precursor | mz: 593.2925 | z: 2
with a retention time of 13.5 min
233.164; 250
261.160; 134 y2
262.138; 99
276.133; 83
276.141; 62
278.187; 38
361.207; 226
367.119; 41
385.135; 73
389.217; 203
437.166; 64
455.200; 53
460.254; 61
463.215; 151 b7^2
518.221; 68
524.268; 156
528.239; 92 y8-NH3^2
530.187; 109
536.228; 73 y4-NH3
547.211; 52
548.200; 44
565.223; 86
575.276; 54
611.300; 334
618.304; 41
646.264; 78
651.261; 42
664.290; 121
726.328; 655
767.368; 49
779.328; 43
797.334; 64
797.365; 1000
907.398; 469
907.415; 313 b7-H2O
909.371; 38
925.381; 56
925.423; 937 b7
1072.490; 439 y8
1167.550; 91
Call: LEDFKEYNK (low)

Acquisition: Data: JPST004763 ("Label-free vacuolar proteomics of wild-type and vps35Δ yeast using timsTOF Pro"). The sample was prepared from Saccharomyces cerevisiae. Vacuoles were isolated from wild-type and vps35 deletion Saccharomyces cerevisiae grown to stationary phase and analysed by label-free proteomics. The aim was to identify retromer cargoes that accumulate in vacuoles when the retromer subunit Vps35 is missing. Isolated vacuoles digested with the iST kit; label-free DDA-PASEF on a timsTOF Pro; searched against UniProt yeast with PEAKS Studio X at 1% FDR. Digestion enzyme: trypsin. Data were collected on timsTOF Pro.